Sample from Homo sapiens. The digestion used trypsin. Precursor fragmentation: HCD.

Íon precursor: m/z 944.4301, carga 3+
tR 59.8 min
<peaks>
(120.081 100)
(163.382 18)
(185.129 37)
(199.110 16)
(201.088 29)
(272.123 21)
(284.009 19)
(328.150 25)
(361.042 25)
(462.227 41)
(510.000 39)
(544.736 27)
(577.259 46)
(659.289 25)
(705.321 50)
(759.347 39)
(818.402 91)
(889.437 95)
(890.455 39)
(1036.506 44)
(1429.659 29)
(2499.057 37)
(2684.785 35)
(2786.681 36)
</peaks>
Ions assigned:
mz,ion
120.081,imm(F)
185.129,AL internal
201.088,EA internal
462.227,y_4
577.259,y_5
705.321,y_6
818.402,y_7
889.437,y_8
1036.506,y_9
Possible sequences:
  M[Oxidation]LSEGSVGEVQWEAEFFALQDSNNK (0.90)
Modifications: oxidation on M1
Matched intensity: 55%
Cleavages seen: 6 of 24
Protein match: Homer protein homolog 3 (HOMER3, Q9NSC5)
Protein's organism: Homo sapiens
Precursor neutral mass: 2830.268 Da